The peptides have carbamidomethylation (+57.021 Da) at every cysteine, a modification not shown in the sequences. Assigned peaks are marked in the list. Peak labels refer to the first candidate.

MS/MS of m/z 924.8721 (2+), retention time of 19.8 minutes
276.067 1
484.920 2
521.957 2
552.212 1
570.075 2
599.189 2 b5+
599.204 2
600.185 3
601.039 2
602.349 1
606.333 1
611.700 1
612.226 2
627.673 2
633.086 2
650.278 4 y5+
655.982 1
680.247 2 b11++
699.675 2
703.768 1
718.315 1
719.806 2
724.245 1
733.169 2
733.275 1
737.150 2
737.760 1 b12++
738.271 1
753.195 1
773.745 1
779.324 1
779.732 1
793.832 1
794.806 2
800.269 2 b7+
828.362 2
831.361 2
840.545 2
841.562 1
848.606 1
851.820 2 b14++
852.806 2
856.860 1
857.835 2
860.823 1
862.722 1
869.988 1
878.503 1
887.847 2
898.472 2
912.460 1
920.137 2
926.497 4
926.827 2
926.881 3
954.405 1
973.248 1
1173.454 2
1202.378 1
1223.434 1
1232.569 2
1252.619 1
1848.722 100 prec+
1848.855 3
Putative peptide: HCDADNSHYVCDLDK - probable, 90%
PTMs: only the fixed ones
Formula: C74H109N23O29S2
Theoretical neutral mass: 1847.7203 Da
Mass error: +5.1 ppm
Share of listed intensity explained: 55%
Backbone bonds with an ion: 6 of 14
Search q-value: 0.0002

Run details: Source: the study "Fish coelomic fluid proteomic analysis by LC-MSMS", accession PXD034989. Digest: trypsin. Tandem mass spectra were obtained on timsTOF Pro.